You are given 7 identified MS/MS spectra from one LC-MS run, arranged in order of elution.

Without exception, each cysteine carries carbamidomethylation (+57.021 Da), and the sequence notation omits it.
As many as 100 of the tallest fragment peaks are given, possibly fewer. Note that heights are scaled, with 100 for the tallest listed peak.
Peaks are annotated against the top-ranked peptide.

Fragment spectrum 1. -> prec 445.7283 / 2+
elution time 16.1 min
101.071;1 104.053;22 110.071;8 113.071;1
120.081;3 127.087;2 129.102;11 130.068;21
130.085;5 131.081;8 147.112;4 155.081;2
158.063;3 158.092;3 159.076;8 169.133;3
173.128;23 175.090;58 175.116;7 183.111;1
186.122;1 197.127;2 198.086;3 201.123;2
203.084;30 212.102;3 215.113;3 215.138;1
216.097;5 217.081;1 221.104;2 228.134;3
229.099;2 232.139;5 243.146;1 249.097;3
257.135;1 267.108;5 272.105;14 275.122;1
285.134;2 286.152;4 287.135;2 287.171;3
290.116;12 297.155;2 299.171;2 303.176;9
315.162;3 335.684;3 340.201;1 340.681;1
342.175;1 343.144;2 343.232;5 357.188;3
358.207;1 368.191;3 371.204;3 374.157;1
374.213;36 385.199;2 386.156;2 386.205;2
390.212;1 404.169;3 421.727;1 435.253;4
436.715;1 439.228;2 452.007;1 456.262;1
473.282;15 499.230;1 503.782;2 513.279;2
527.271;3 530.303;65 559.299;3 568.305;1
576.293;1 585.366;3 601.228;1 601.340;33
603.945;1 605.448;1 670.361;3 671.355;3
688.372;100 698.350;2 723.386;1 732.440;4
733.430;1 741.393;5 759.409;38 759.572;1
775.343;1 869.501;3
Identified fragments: 175.116 y1, 232.139 y2, 303.176 y3, 374.213 y4, 473.282 y5, 530.303 y6, 601.340 y7, 688.372 y8, 759.409 y9, 203.084 b2, 290.116 b3, 158.092 y1-NH3, 215.113 y2-NH3, 286.152 y3-NH3, 357.188 y4-NH3, 513.279 y6-NH3, 670.361 y8-H2O, 335.684 y8-H2O(2+), 741.393 y9-H2O, 371.204 y9-H2O(2+), 272.105 b3-H2O, 343.144 b4-H2O, 499.230 b6-H2O, 175.090 a2, 131.081 int(AS-CO), 159.076 int(AS), 198.086 int(SAG-H2O), 216.097 int(SAG), 228.134 int(AGV), 287.135 int(ASAG), 299.171 int(AGVA), 104.053 Imm-M
Sequence: MASAGVAAGR
ID confidence: 0.99
Competing matches: none
Share of listed intensity explained: 72% | Neutral mass: 889.442 Da

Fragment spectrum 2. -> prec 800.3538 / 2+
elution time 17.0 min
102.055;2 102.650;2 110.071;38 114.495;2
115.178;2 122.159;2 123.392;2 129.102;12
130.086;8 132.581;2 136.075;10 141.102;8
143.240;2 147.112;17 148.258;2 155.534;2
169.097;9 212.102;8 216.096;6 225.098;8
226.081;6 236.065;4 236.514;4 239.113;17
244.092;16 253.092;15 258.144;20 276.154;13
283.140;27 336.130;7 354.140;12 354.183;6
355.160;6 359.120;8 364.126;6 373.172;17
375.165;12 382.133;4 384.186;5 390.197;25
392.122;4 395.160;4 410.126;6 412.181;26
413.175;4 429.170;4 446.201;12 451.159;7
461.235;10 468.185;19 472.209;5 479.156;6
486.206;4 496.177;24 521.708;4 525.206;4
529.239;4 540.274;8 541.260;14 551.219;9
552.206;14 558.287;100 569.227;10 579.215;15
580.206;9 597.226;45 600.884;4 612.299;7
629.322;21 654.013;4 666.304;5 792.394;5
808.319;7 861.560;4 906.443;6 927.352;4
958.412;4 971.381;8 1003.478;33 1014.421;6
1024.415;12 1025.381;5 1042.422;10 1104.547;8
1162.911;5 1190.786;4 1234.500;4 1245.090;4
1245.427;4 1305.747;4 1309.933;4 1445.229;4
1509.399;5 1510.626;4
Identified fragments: 147.112 y1, 276.154 y2, 390.197 y3, 461.235 y4, 558.287 y5, 629.322 y6, 792.394 y7, 1003.478 y9, 244.092 b2, 359.120 b3, 496.177 b4, 597.226 b5, 808.319 b7, 971.381 b8, 1042.422 b9, 521.708 b9(2+), 129.102 y1-H2O, 130.086 y1-NH3, 258.144 y2-H2O, 373.172 y3-NH3, 540.274 y5-H2O, 541.260 y5-NH3, 612.299 y6-NH3, 226.081 b2-H2O, 479.156 b4-NH3, 579.215 b5-H2O, 580.206 b5-NH3, 1024.415 b9-H2O, 1025.381 b9-NH3, 216.096 a2, 468.185 a4, 569.227 a5, 1014.421 a9, 141.102 int(AP-CO), 169.097 int(AP), 212.102 int(PN), 225.098 int(DH-CO), 239.113 int(HT), 253.092 int(DH), 283.140 int(PAN), 336.130 int(DHT-H2O), 354.140 int(DHT), 364.126 int(EDH-H2O), 375.165 int(PNY), 382.133 int(EDH), 412.181 int(PANE), 446.201 int(PNYA), 102.055 Imm-E, 110.071 Imm-H, 136.075 Imm-Y
Sequence: NEDHTPNYAPANEK
ID confidence: 0.99
Competing matches: none
Share of listed intensity explained: 80% | Neutral mass: 1598.693 Da

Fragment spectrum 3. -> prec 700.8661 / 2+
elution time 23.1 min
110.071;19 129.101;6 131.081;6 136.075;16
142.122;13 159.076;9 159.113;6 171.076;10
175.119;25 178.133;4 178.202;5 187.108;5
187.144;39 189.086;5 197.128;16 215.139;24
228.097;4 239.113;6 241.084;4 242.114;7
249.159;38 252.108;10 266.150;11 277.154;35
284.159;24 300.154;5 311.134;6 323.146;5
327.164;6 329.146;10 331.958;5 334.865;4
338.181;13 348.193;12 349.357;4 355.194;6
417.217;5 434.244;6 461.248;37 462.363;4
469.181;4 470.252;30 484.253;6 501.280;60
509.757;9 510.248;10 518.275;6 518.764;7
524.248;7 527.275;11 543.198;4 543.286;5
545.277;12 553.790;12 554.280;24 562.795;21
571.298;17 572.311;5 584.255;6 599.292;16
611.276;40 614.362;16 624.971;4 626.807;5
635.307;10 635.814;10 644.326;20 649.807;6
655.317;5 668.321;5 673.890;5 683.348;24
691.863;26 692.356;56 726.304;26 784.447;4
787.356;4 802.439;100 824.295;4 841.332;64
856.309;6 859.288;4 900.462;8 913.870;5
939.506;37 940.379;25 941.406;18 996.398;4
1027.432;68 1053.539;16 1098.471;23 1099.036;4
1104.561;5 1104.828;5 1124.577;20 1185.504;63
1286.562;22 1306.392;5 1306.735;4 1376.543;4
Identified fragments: 175.119 y1, 501.280 y5, 614.362 y6, 802.439 y8, 939.506 y9, 470.252 y9(2+), 1053.539 y10, 527.275 y10(2+), 1124.577 y11, 562.795 y11(2+), 644.326 y12(2+), 277.154 b2, 348.193 b3, 599.292 b5, 900.462 b8, 484.253 y5-NH3, 461.248 y9-H2O(2+), 518.275 y10-H2O(2+), 518.764 y10-NH3(2+), 553.790 y11-H2O(2+), 554.280 y11-NH3(2+), 635.814 y12-NH3(2+), 249.159 a2, 571.298 a5, 691.863 precursor-H2O(2+), 692.356 precursor-NH3(2+), 131.081 int(AS-CO), 159.076 int(AS), 171.076 int(TS-H2O), 189.086 int(TS), 239.113 int(HT), 252.108 int(NH), 323.146 int(ANH), 327.164 int(PASA), 110.071 Imm-H, 136.075 Imm-Y
Sequence: LYANHTSLPASAR
ID confidence: 0.99
Competing matches: none
Share of listed intensity explained: 49% | Neutral mass: 1399.718 Da

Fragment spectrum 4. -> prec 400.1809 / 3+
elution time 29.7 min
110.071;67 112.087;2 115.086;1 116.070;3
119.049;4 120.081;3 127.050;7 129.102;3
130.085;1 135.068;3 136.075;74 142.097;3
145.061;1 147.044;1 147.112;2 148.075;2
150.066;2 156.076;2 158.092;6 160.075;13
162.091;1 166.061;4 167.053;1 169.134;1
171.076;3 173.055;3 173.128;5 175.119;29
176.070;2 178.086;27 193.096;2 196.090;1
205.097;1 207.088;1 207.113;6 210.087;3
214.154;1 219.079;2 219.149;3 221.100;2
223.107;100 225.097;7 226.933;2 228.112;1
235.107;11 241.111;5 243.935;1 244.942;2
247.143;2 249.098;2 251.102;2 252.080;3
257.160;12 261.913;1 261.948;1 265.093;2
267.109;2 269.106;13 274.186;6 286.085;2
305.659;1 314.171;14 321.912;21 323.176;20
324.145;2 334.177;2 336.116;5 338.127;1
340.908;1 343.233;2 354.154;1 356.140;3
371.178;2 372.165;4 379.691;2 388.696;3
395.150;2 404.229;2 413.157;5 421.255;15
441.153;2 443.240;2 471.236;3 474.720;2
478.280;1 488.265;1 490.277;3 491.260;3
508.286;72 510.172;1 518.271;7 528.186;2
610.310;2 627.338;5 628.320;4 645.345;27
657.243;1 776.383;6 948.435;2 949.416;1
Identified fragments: 175.119 y1, 274.186 y2, 421.255 y3, 508.286 y4, 645.345 y5, 323.176 y5(2+), 776.383 y6, 388.696 y6(2+), 948.435 y8, 474.720 y8(2+), 251.102 b2, 158.092 y1-NH3, 257.160 y2-NH3, 404.229 y3-NH3, 490.277 y4-H2O, 491.260 y4-NH3, 627.338 y5-H2O, 628.320 y5-NH3, 314.171 y5-H2O(2+), 379.691 y6-H2O(2+), 223.107 a2, 145.061 int(GD-CO), 173.055 int(GD), 207.088 int(HS-H2O), 207.113 int(SF-CO), 219.149 int(FV-CO), 225.097 int(HS), 235.107 int(SF), 241.111 int(MH-CO), 247.143 int(FV), 269.106 int(MH), 334.177 int(SFV), 336.116 int(YGD), 338.127 int(MHS-H2O), 354.154 int(HSF-H2O), 356.140 int(MHS), 372.165 int(HSF), 441.153 int(GDMH), 471.236 int(HSFV), 110.071 Imm-H, 112.087 Imm-R-NH3, 120.081 Imm-F, 136.075 Imm-Y
Sequence: SYGDMHSFVR
ID confidence: 0.99
Competing matches: none
Share of listed intensity explained: 75% | Neutral mass: 1197.521 Da

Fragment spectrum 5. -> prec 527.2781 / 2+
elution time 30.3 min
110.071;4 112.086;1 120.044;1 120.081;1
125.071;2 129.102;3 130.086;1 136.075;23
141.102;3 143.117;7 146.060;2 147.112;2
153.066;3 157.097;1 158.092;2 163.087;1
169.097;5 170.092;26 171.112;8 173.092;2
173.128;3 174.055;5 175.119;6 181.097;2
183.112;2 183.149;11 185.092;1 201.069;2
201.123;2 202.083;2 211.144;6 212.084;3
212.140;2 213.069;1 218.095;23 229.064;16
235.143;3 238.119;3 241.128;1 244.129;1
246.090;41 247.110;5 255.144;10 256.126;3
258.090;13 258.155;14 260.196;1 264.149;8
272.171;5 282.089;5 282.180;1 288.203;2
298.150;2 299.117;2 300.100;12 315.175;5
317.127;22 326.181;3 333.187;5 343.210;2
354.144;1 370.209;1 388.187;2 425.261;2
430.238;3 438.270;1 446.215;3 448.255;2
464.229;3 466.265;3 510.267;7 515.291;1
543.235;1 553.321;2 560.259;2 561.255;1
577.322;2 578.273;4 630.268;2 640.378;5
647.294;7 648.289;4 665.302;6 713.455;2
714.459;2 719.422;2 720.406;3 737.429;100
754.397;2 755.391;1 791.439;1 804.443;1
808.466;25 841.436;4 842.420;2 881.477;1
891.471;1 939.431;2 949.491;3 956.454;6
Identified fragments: 175.119 y1, 272.171 y2, 343.210 y3, 430.238 y4, 264.149 y5(2+), 640.378 y6, 737.429 y7, 808.466 y8, 246.090 b2, 317.127 b3, 158.092 y1-NH3, 255.144 y2-NH3, 326.181 y3-NH3, 510.267 y5-NH3, 719.422 y7-H2O, 720.406 y7-NH3, 791.439 y8-NH3, 229.064 b2-NH3, 299.117 b3-H2O, 300.100 b3-NH3, 218.095 a2, 141.102 int(AP-CO), 157.097 int(PS-CO), 169.097 int(AP), 183.149 int(PL-CO), 185.092 int(PS), 211.144 int(PL), 238.119 int(PSA-H2O), 256.126 int(PSA), 282.180 int(APL), 466.265 int(PLPSA), 112.086 Imm-R-NH3
Sequence: NMAPLPSAPR
ID confidence: 0.99
Competing matches: none
Share of listed intensity explained: 58% | Neutral mass: 1052.542 Da

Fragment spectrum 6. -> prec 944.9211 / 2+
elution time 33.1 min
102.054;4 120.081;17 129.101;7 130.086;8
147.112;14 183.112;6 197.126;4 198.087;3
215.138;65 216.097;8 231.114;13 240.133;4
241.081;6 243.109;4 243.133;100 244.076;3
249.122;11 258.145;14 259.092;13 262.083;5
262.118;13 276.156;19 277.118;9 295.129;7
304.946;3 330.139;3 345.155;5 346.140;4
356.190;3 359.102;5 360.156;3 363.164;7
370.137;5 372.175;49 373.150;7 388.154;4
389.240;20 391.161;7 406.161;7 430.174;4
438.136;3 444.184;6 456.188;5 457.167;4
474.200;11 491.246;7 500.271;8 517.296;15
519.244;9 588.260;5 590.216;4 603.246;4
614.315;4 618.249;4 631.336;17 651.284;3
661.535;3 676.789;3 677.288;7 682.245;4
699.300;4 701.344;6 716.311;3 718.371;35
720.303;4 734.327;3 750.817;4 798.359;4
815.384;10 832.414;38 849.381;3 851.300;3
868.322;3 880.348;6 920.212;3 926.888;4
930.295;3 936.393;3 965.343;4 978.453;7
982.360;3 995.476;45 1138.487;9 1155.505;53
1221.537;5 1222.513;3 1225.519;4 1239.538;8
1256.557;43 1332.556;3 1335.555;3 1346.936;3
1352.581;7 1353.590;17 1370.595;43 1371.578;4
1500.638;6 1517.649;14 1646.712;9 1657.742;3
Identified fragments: 147.112 y1, 276.156 y2, 389.240 y3, 517.296 y4, 631.336 y5, 718.371 y6, 832.414 y7, 995.476 y8, 1155.505 y9, 1256.557 y10, 1370.595 y11, 1517.649 y12, 1646.712 y13, 243.133 b2, 372.175 b3, 519.244 b4, 734.327 b6, 129.101 y1-H2O, 130.086 y1-NH3, 258.145 y2-H2O, 500.271 y4-NH3, 614.315 y5-NH3, 701.344 y6-NH3, 815.384 y7-NH3, 978.453 y8-NH3, 1138.487 y9-NH3, 1239.538 y10-NH3, 1352.581 y11-H2O, 676.789 y11-H2O(2+), 677.288 y11-NH3(2+), 1500.638 y12-NH3, 750.817 y12-NH3(2+), 215.138 a2, 491.246 a4, 198.087 int(NT-H2O), 216.097 int(NT), 241.081 int(EE-H2O), 243.109 int(NQ), 244.076 int(TC-H2O), 249.122 int(EF-CO), 259.092 int(EE), 262.083 int(TC), 262.118 int(FN), 277.118 int(EF), 330.139 int(SNQ), 345.155 int(FNT-H2O), 356.190 int(NQL), 363.164 int(FNT), 373.150 int(EFN-H2O), 391.161 int(EFN), 406.161 int(EEF), 444.184 int(NSNQ), 102.054 Imm-E, 120.081 Imm-F
Sequence: LEEFNTCYNSNQLEK
ID confidence: 0.99
Competing matches: none
Share of listed intensity explained: 80% | Neutral mass: 1887.828 Da

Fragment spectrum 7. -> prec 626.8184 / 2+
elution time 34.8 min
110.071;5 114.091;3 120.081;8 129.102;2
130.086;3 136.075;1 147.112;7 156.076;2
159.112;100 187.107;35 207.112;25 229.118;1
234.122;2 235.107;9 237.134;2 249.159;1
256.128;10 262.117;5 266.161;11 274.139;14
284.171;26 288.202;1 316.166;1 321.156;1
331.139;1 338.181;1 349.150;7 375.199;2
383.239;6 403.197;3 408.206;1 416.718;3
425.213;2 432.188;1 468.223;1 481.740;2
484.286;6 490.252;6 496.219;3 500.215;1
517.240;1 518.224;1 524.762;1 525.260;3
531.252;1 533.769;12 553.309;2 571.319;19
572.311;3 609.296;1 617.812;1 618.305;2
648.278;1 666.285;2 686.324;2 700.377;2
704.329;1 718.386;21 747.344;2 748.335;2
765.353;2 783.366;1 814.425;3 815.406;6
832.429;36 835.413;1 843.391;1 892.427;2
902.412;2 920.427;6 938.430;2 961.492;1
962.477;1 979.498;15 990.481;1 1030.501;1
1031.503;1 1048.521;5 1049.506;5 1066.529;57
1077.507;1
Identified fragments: 147.112 y1, 284.171 y2, 383.239 y3, 484.286 y4, 571.319 y5, 718.386 y6, 832.429 y7, 416.718 y7(2+), 979.498 y8, 490.252 y8(2+), 1066.529 y9, 533.769 y9(2+), 187.107 b2, 274.139 b3, 129.102 y1-H2O, 130.086 y1-NH3, 266.161 y2-H2O, 553.309 y5-H2O, 700.377 y6-H2O, 814.425 y7-H2O, 815.406 y7-NH3, 408.206 y7-NH3(2+), 961.492 y8-H2O, 962.477 y8-NH3, 481.740 y8-NH3(2+), 1048.521 y9-H2O, 1049.506 y9-NH3, 524.762 y9-H2O(2+), 525.260 y9-NH3(2+), 256.128 b3-H2O, 403.197 b4-H2O, 517.240 b5-H2O, 518.224 b5-NH3, 159.112 a2, 617.812 precursor-H2O(2+), 618.305 precursor-NH3(2+), 207.112 int(SF-CO), 234.122 int(FN-CO), 235.107 int(SF), 237.134 int(VH), 262.117 int(FN), 331.139 int(SFN-H2O), 338.181 int(TVH), 349.150 int(SFN), 425.213 int(STVH), 496.219 int(SFNF), 110.071 Imm-H, 120.081 Imm-F
Sequence: SVSFNFSTVHK
ID confidence: 0.99
Competing matches: none
Share of listed intensity explained: 90% | Neutral mass: 1251.622 Da

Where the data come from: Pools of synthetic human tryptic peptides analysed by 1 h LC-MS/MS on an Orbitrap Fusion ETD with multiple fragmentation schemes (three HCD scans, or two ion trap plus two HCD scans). Sample details: run type: standard. The experiment used HCD for fragmentation. Material: synthetic peptides.